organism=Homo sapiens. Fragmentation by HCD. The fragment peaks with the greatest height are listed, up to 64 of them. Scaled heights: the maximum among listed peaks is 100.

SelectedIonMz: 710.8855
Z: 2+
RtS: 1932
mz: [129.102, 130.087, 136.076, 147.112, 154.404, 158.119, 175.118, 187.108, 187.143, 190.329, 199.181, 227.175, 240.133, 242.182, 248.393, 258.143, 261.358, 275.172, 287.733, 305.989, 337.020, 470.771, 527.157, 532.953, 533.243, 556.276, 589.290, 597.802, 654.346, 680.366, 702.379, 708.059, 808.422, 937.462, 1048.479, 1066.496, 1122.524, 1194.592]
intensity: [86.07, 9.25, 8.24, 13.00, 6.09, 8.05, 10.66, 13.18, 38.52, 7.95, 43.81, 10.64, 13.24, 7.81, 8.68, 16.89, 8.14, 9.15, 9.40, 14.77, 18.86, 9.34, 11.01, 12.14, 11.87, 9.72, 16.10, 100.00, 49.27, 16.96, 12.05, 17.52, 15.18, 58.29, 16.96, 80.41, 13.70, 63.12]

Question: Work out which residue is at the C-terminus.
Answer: Residue: lysine (K).

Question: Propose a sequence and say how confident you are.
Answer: ILKEEQELYQK, highly likely

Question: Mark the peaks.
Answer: y1 = 147.112 | y2 = 275.172 | y5 = 680.366 | y6 = 808.422 | y7 = 937.462 | y8 = 1066.496 | y9 = 1194.592 | y9++ = 597.802 | y10++ = 654.346 | b2 = 227.175 | y1-H2O = 129.102 | y1-NH3 = 130.087 | y2-NH3 = 258.143 | y8-H2O = 1048.479 | y9-NH3++ = 589.290 | a2 = 199.181 | p-NH3++ = 702.379 | Imm-Y = 136.076

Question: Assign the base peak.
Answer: You are looking at y9++ at m/z 597.802, which corresponds to the last 9 residues (KEEQELYQK), charge 2+.

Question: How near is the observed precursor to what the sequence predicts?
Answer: The calculated m/z equals 710.8877; accordingly, the error equals -3.2 ppm.

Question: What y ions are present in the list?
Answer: y1, y2, y5, y6, y7, y8, y9 and y10.